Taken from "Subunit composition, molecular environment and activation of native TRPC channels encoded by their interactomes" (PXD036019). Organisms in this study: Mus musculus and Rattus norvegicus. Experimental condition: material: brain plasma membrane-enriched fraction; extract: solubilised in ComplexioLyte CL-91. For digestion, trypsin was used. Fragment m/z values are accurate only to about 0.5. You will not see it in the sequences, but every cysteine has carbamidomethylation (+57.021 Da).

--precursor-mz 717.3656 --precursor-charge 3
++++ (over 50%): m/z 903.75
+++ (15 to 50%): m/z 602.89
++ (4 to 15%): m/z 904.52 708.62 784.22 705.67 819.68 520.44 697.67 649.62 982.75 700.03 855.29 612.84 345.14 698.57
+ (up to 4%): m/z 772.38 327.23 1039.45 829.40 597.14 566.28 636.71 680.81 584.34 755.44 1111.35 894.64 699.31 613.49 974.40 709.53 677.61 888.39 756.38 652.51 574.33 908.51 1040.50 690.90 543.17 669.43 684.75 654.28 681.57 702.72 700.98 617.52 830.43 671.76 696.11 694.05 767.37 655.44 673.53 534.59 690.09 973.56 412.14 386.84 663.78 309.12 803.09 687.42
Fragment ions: 772.38 -> y7, 829.40 -> y8, 1039.45 -> y10, 520.44 -> y10^2, 612.84 -> y12^2, 784.22 -> y16^2, 819.68 -> y17^2, 903.75 -> y19^2, 602.89 -> y19^3, 982.75 -> y21^2, 345.14 -> b4, 894.64 -> y19-H2O^2, 566.28 -> b7-H2O, 652.51 -> b15-H2O^2, 680.81 -> b16-H2O^2, 649.62 -> y21-H2O^3 or y21-NH3^3, 830.43 -> y8 iso1, 1040.50 -> y10 iso1
Proposed peptides: {"GEGTPAAGDGLGKPLGPTPSQSR": "near certain"}
Mods: none
Chemical formula: C90H148N28O33
Theoretical neutral mass: 2149.0764 Da
Mass error: -0.6 ppm
Intensity explained: 61%
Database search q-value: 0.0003
Organism: Rattus norvegicus